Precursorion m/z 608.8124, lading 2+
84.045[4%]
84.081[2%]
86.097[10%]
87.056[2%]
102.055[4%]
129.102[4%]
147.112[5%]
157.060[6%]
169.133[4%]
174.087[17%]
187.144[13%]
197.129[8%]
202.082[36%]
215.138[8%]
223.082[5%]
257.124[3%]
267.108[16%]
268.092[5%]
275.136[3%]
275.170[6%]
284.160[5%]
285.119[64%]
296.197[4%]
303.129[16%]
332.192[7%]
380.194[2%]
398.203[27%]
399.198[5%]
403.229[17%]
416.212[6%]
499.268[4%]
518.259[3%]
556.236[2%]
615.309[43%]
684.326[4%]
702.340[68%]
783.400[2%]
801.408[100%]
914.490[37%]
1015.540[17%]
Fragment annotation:
84.081 immonium K-NH3
86.097 immonium L/I
87.056 a1
129.102 y1-H2O
147.112 y1
174.087 a2
187.144 int TI-CO
197.129 int TI-H2O
202.082 b2
215.138 int TI
257.124 int AGGA
275.136 a3
275.170 y3
284.160 int VSP
285.119 b3-H2O
303.129 b3
332.192 y4
398.203 b4-H2O
403.229 y5
416.212 b4
499.268 y11-H2O(2+)
518.259 y6
615.309 y7
684.326 y8-H2O
702.340 y8
783.400 y9-H2O
801.408 y9
914.490 y10
1015.540 y11
Candidate sequences:
#1 NSTIVSPDAGGAK: 99%
Modifications: none
Mass error: +0.6 ppm
Intensity explained: 91%
Cleavages seen: 10 of 12
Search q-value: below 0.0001
Observed mass: 1215.610 Da
Order taken from the database: N1-S2, G11-A12

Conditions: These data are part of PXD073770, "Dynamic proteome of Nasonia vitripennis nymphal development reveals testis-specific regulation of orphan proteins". Origin (species): Nasonia vitripennis. Proteolytic enzyme: trypsin. Instrument | Q Exactive HF.